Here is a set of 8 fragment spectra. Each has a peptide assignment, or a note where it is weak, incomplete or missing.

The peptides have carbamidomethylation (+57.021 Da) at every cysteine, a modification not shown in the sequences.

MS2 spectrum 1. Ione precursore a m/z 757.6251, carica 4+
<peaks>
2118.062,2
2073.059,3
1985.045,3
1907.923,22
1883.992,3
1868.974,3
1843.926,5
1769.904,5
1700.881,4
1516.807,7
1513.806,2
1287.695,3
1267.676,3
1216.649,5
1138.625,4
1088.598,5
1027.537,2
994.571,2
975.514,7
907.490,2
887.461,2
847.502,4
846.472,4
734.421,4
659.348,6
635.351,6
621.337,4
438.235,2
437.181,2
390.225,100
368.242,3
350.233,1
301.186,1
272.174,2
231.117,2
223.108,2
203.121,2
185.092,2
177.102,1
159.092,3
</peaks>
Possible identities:
1. SYWLSTTAPLPM[+15.9949]M[+15.9949]PVAEDEIKPYISR (possible, 60%)
Peak labels:
<peaks>
2118.062,2 = y18
2073.059,3 = none
1985.045,3 = none
1907.923,22 = none
1883.992,3 = none
1868.974,3 = none
1843.926,5 = y16-CH4SO
1769.904,5 = none
1700.881,4 = none
1516.807,7 = y13
1513.806,2 = none
1287.695,3 = none
1267.676,3 = none
1216.649,5 = none
1138.625,4 = none
1088.598,5 = none
1027.537,2 = none
994.571,2 = none
975.514,7 = none
907.490,2 = none
887.461,2 = none
847.502,4 = none
846.472,4 = none
734.421,4 = none
659.348,6 = none
635.351,6 = y5
621.337,4 = none
438.235,2 = none
437.181,2 = b3
390.225,100 = none
368.242,3 = none
350.233,1 = none
301.186,1 = none
272.174,2 = none
231.117,2 = none
223.108,2 = a2
203.121,2 = none
185.092,2 = none
177.102,1 = none
159.092,3 = Imm-W
</peaks>

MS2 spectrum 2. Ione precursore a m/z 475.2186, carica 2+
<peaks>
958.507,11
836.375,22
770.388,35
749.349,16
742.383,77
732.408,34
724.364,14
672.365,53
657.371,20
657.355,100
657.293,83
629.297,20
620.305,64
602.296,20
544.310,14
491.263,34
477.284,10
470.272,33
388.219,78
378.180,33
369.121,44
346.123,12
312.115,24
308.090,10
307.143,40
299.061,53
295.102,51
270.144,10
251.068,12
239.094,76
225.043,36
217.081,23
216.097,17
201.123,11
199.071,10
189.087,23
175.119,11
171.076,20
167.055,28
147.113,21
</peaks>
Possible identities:
1. [+42.0106]-ASEELACK (confident, 99%)
Formula: C38H64N10O16S
Intensity explained: 22%
Bonds covered: 7 of 7
Protein's organism: Homo sapiens
Peak labels:
<peaks>
958.507,11 = none
836.375,22 = y7
770.388,35 = none
749.349,16 = y6
742.383,77 = none
732.408,34 = none
724.364,14 = none
672.365,53 = none
657.371,20 = none
657.355,100 = none
657.293,83 = none
629.297,20 = none
620.305,64 = y5
602.296,20 = y5-H2O
544.310,14 = none
491.263,34 = y4
477.284,10 = none
470.272,33 = none
388.219,78 = none
378.180,33 = y3
369.121,44 = none
346.123,12 = internal-SEE
312.115,24 = b3-H2O
308.090,10 = none
307.143,40 = y2
299.061,53 = none
295.102,51 = none
270.144,10 = none
251.068,12 = none
239.094,76 = none
225.043,36 = none
217.081,23 = none
216.097,17 = none
201.123,11 = none
199.071,10 = none
189.087,23 = none
175.119,11 = none
171.076,20 = none
167.055,28 = none
147.113,21 = y1
</peaks>

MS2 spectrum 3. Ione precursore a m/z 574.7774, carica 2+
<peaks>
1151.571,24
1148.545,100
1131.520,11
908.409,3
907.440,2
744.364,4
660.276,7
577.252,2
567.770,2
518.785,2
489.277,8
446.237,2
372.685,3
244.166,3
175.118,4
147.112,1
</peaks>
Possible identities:
1. RQEMDSQVR (probable, 90%)
Formula: C44H77N17O17S
Intensity explained: 67%
Bonds covered: 2 of 8
Protein's organism: Homo sapiens
Peak labels:
<peaks>
1151.571,24 = none
1148.545,100 = parent
1131.520,11 = none
908.409,3 = none
907.440,2 = none
744.364,4 = none
660.276,7 = b5
577.252,2 = none
567.770,2 = none
518.785,2 = none
489.277,8 = y4
446.237,2 = none
372.685,3 = none
244.166,3 = none
175.118,4 = y1
147.112,1 = none
</peaks>

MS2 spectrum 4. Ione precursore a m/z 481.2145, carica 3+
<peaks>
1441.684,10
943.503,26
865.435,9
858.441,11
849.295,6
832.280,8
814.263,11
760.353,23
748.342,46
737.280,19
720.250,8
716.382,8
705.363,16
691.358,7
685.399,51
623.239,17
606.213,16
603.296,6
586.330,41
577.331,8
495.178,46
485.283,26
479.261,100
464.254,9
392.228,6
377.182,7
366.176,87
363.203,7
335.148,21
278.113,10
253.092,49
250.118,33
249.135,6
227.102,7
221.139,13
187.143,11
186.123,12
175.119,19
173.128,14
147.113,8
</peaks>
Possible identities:
1. DHILPENQCCR (confident, 99%)
Formula: C57H92N20O20S2
Intensity explained: 47%
Bonds covered: 8 of 10
Protein's organism: Homo sapiens
Peak labels:
<peaks>
1441.684,10 = none
943.503,26 = none
865.435,9 = none
858.441,11 = none
849.295,6 = y6-NH3
832.280,8 = none
814.263,11 = none
760.353,23 = none
748.342,46 = none
737.280,19 = y5
720.250,8 = y5-NH3
716.382,8 = none
705.363,16 = none
691.358,7 = none
685.399,51 = none
623.239,17 = y4
606.213,16 = y4-NH3
603.296,6 = none
586.330,41 = none
577.331,8 = none
495.178,46 = y3
485.283,26 = none
479.261,100 = b4
464.254,9 = none
392.228,6 = none
377.182,7 = none
366.176,87 = b3
363.203,7 = none
335.148,21 = y2
278.113,10 = none
253.092,49 = b2
250.118,33 = none
249.135,6 = none
227.102,7 = internal-PE
221.139,13 = none
187.143,11 = none
186.123,12 = none
175.119,19 = y1
173.128,14 = none
147.113,8 = none
</peaks>

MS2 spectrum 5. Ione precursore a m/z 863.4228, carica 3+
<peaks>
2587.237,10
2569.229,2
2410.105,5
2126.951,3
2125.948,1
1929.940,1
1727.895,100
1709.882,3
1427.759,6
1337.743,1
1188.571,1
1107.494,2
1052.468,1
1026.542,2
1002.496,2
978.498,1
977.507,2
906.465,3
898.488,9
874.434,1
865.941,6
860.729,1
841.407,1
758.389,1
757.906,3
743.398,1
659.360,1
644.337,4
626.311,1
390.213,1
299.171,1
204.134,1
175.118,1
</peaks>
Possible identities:
1. RLEQEAFGAADSEGTGAPSWRPQK (possible, 60%)
Peak labels:
<peaks>
2587.237,10 = none
2569.229,2 = none
2410.105,5 = none
2126.951,3 = none
2125.948,1 = none
1929.940,1 = none
1727.895,100 = none
1709.882,3 = none
1427.759,6 = none
1337.743,1 = none
1188.571,1 = b11
1107.494,2 = none
1052.468,1 = none
1026.542,2 = y9
1002.496,2 = b9
978.498,1 = none
977.507,2 = none
906.465,3 = none
898.488,9 = y7
874.434,1 = b7
865.941,6 = none
860.729,1 = none
841.407,1 = none
758.389,1 = none
757.906,3 = none
743.398,1 = none
659.360,1 = none
644.337,4 = none
626.311,1 = none
390.213,1 = none
299.171,1 = none
204.134,1 = none
175.118,1 = none
</peaks>

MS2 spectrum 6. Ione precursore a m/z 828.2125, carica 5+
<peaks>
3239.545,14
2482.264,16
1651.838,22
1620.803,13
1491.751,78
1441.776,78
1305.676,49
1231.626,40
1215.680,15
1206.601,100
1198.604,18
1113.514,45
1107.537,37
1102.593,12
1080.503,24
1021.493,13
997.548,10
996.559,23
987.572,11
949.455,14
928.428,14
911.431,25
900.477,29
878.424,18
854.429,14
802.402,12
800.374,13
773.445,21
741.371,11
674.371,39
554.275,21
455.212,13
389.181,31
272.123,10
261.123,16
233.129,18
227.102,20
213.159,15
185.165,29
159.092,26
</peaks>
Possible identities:
1. GDVFVPMESRPDVVLQGNQM[+15.9949]SITFLEPAYPTPGHVHR (unlikely, 30%)
2. GDVFVPM[+15.9949]ESRPDVVLQGNQMSITFLEPAYPTPGHVHR (unlikely, 25%)
Too few site-determining ions to place the modification firmly.
Peak labels under the best match:
<peaks>
3239.545,14 = none
2482.264,16 = none
1651.838,22 = none
1620.803,13 = y14
1491.751,78 = none
1441.776,78 = none
1305.676,49 = none
1231.626,40 = y11
1215.680,15 = none
1206.601,100 = none
1198.604,18 = none
1113.514,45 = none
1107.537,37 = none
1102.593,12 = none
1080.503,24 = none
1021.493,13 = none
997.548,10 = none
996.559,23 = none
987.572,11 = none
949.455,14 = none
928.428,14 = none
911.431,25 = none
900.477,29 = y8
878.424,18 = none
854.429,14 = none
802.402,12 = y14-NH3^2+
800.374,13 = none
773.445,21 = none
741.371,11 = none
674.371,39 = none
554.275,21 = none
455.212,13 = none
389.181,31 = none
272.123,10 = b3
261.123,16 = none
233.129,18 = none
227.102,20 = none
213.159,15 = none
185.165,29 = none
159.092,26 = none
</peaks>

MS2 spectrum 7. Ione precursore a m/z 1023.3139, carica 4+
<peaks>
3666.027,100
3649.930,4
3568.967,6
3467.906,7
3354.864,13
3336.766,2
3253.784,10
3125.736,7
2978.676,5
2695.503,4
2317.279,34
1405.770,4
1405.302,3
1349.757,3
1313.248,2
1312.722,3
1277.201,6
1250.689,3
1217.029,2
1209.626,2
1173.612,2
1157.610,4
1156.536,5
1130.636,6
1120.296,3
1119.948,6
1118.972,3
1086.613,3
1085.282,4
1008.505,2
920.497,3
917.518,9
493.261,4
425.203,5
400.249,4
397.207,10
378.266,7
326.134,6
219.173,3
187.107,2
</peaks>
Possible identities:
1. [-17.0265]-QVDVPTLTGAFGILAAHVPTLQVLRPGLVVVHAEDGTTSK (probable, 90%)
Formula: C185H301N49O55
Intensity explained: 73%
Bonds covered: 13 of 39
Protein's organism: Homo sapiens
Peak labels:
<peaks>
3666.027,100 = y36
3649.930,4 = none
3568.967,6 = y35
3467.906,7 = y34
3354.864,13 = y33
3336.766,2 = none
3253.784,10 = y32
3125.736,7 = y30
2978.676,5 = y29
2695.503,4 = y26
2317.279,34 = y22
1405.770,4 = none
1405.302,3 = none
1349.757,3 = none
1313.248,2 = none
1312.722,3 = y25^2+
1277.201,6 = y24^2+
1250.689,3 = none
1217.029,2 = none
1209.626,2 = none
1173.612,2 = none
1157.610,4 = none
1156.536,5 = none
1130.636,6 = none
1120.296,3 = none
1119.948,6 = none
1118.972,3 = y33^3+
1086.613,3 = none
1085.282,4 = y32^3+
1008.505,2 = none
920.497,3 = none
917.518,9 = none
493.261,4 = y5
425.203,5 = b4
400.249,4 = none
397.207,10 = a4
378.266,7 = none
326.134,6 = b3
219.173,3 = none
187.107,2 = none
</peaks>

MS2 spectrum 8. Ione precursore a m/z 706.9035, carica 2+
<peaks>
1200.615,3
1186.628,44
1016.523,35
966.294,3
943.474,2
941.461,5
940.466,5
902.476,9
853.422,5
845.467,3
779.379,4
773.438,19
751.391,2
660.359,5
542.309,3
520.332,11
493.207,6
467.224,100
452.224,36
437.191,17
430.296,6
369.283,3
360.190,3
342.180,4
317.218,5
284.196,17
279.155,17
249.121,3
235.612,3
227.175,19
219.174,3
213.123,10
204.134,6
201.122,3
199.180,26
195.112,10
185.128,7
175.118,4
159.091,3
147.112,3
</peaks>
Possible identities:
1. LLGLNELDDLLGK (confident, 99%)
Formula: C63H109N15O21
Intensity explained: 41%
Bonds covered: 10 of 12
Protein's organism: Homo sapiens
Peak labels:
<peaks>
1200.615,3 = none
1186.628,44 = y11
1016.523,35 = y9
966.294,3 = none
943.474,2 = none
941.461,5 = none
940.466,5 = none
902.476,9 = y8
853.422,5 = none
845.467,3 = none
779.379,4 = none
773.438,19 = y7
751.391,2 = none
660.359,5 = y6
542.309,3 = none
520.332,11 = none
493.207,6 = none
467.224,100 = none
452.224,36 = none
437.191,17 = none
430.296,6 = y4
369.283,3 = none
360.190,3 = none
342.180,4 = none
317.218,5 = y3
284.196,17 = b3
279.155,17 = none
249.121,3 = none
235.612,3 = none
227.175,19 = b2
219.174,3 = none
213.123,10 = none
204.134,6 = y2
201.122,3 = none
199.180,26 = a2
195.112,10 = none
185.128,7 = none
175.118,4 = none
159.091,3 = none
147.112,3 = y1
</peaks>

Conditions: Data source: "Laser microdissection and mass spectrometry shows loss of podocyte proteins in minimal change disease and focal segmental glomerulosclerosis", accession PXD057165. Species of origin: Homo sapiens. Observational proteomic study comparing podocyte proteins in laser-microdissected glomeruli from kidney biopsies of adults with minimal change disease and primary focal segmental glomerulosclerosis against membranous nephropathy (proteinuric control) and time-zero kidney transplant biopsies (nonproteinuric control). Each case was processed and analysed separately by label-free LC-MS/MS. Proteolytic enzyme: trypsin. The mass spectrometer used for acquisition was Q Exactive.